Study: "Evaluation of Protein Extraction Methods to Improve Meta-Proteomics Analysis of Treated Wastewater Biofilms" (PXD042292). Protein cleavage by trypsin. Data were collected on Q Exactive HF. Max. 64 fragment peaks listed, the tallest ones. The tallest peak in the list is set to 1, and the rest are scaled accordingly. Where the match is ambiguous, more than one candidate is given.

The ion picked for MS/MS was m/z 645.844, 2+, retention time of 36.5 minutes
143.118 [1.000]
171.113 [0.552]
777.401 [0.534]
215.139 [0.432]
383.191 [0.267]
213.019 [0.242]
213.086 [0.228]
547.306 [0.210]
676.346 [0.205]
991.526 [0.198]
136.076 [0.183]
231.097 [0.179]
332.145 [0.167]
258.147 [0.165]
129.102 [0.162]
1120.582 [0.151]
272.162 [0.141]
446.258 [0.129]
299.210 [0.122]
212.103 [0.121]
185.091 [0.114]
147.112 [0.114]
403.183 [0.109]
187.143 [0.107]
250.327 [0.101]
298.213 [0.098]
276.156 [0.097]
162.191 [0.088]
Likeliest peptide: AVETITETAVEK
Confidence: near certain
Modified residues: none
Theoretical neutral mass: 1289.6715 Da
Explained intensity: 83%
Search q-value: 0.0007
Source protein: Trigger factor (tig, Q837W3)
Protein's organism: Enterococcus faecalis
Residues whose order the peaks leave open: A1-V2, T4-I5, A9-V10
What each peak is: y1 (147.112), y2 (276.156), y4 (446.258), y5 (547.306), y6 (676.346), y7 (777.401), y9 (991.526), y10 (1120.582), b2 (171.113), y1-H2O (129.102), y2-H2O (258.147), b4-H2O (383.191), a2 (143.118), a3 (272.162), int. TI-CO (187.143), int. ET-H2O (213.086), int. TI (215.139), int. ET (231.097), int. TET (332.145), int. TETA (403.183)